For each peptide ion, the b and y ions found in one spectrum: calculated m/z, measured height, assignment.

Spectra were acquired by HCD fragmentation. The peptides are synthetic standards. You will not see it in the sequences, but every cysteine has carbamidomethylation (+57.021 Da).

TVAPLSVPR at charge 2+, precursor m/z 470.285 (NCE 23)
201.123;0.65 = b2
272.160;0.39 = b3
286.182;0.02 = y5^2
369.213;0.02 = b4
370.227;0.96 = y7^2
371.240;0.03 = y3
458.272;0.13 = y4
571.356;0.10 = y5
668.409;1.00 = y6
739.446;0.95 = y7

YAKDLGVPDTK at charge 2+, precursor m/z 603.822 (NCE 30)
147.113;0.14 = y1
235.108;0.12 = b2
248.160;0.79 = y2
363.187;0.08 = y3
460.240;1.00 = y4
478.230;0.22 = b4
486.772;0.50 = y9^2
522.290;0.22 = y10^2
559.309;0.06 = y5
591.314;0.15 = b5
616.330;0.35 = y6
648.335;0.05 = b6
729.414;0.24 = y7
747.404;0.37 = b7
844.456;0.50 = b8
959.483;0.19 = b9
972.536;0.22 = y9
1043.573;0.05 = y10

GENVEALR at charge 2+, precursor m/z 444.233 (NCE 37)
175.119;0.93 = y1
187.071;0.50 = b2
288.203;0.17 = y2
301.114;0.18 = b3
359.240;0.61 = y3
488.283;1.00 = y4
587.351;0.37 = y5
701.394;0.60 = y6

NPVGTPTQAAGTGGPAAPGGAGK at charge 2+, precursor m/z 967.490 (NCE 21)
204.134;0.05 = y2
212.103;0.08 = b2
311.171;0.18 = b3
332.193;0.04 = y4
368.193;0.07 = b4
469.241;0.36 = b5
486.267;1.00 = y6
557.304;0.11 = y7
667.341;0.03 = b7
725.394;0.07 = y9
733.373;0.10 = y18^2
782.416;0.06 = y10
795.400;0.08 = b8
812.408;0.13 = y20^2
839.437;0.08 = y11
861.942;0.18 = y21^2
866.437;0.06 = b9
910.469;0.21 = y22^2
937.474;0.10 = b10
997.506;0.20 = y13
1068.543;0.10 = y14
1095.543;0.08 = b12
1139.580;0.08 = y15
1152.564;0.03 = b13
1209.586;0.03 = b14
1377.676;0.08 = b16
1448.713;0.36 = b17
1465.739;0.38 = y18
1566.787;0.03 = y19
1623.808;0.14 = y20

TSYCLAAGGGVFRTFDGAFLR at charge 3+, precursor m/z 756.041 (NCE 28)
175.119;0.03 = y1
189.087;0.07 = b2
352.150;0.03 = b3
512.181;0.07 = b4
563.330;0.15 = y5
615.325;0.02 = y10^2
625.265;0.02 = b5
696.302;0.02 = b6
721.881;0.10 = y13^2
750.391;0.56 = y14^2
785.910;0.63 = y15^2
821.428;1.00 = y16^2
877.970;0.59 = y17^2
926.473;0.01 = y8
957.986;0.47 = y18^2
1039.517;0.19 = y19^2
1083.033;0.02 = y20^2

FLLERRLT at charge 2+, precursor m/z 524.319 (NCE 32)
120.066;0.10 = y1
261.160;0.82 = b2
273.180;1.00 = y4^2
337.701;0.03 = y5^2
374.244;0.10 = b3
389.251;0.12 = y3
394.243;0.24 = y6^2
408.248;0.93 = b6^2
450.785;0.46 = y7^2
464.790;0.30 = b7^2
545.352;0.17 = y4
659.388;0.04 = b5
674.394;0.03 = y5
787.478;0.06 = y6

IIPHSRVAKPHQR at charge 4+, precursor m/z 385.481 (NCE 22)
227.175;0.03 = b2
269.148;0.02 = y4^2
405.899;0.03 = y10^3
438.250;1.00 = y11^3
475.944;0.02 = y12^3
537.289;0.02 = y4
539.815;0.02 = y9^2
608.344;0.02 = y10^2

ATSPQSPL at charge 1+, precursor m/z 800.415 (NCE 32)
229.155;0.76 = y2
260.124;0.05 = b3
316.187;0.81 = y3
357.177;0.07 = b4
485.235;0.21 = b5
541.298;1.00 = y5
572.267;0.33 = b6
628.330;0.21 = y6

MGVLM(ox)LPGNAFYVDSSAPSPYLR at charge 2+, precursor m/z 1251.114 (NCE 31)
175.119;0.12 = y1
189.069;0.08 = b2
288.138;0.29 = b3
401.222;0.14 = b4
548.257;0.33 = b5
635.351;0.04 = y5
661.341;0.21 = b6
732.404;0.44 = y6
803.441;0.13 = y7
815.415;0.04 = b8
890.473;0.11 = y8
920.947;0.13 = y17^2
977.505;0.59 = y9
1092.532;0.27 = y10
1191.600;0.21 = y11
1354.664;0.24 = y12
1501.732;0.24 = y13
1686.812;0.06 = y15
1743.834;0.09 = y16
1840.886;1.00 = y17
1953.970;0.09 = y18

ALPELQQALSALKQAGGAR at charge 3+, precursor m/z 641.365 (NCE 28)
185.128;0.14 = b2
559.295;0.11 = y6
571.836;0.04 = y12^2
635.865;0.07 = y13^2
687.390;0.04 = y7
699.894;0.14 = y14^2
756.436;0.32 = y15^2
820.958;0.14 = y16^2
869.484;1.00 = y17^2